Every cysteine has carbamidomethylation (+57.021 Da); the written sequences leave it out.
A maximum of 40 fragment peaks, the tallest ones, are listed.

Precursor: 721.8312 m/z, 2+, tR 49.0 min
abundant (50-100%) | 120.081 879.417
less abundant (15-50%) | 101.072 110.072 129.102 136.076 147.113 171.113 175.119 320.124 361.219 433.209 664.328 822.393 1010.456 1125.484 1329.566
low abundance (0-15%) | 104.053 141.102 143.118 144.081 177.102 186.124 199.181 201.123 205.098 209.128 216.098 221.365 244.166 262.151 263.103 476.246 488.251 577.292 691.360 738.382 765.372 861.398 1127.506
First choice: IGFDMGGTSTDVSR
P(correct): 99%
Calculated monoisotopic mass: 1441.6507 Da
Precursor mass error: -2.0 ppm
Bonds covered: 13 of 13
Annotation: imm M (104.053); imm F (120.081); a2 (143.118); b2 (171.113); y1 (175.119); int(GF-28) (177.102); int(GF) (205.098); int(GGT) (216.098); y2 (262.151); int(FD) (263.103); int(GFD) (320.124); y3 (361.219); b4 (433.209); y4 (476.246); y5 (577.292); y6 (664.328); y7 (765.372); y8 (822.393); y9-18 (861.398); y9 (879.417); y10 (1010.456); y11 (1125.484); y13 (1329.566)

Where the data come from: The sample under study is from Homo sapiens. Sample conditions: material: liver tissue; method: LC-MS/MS, Q Exactive HF. Fragmentation type: HCD.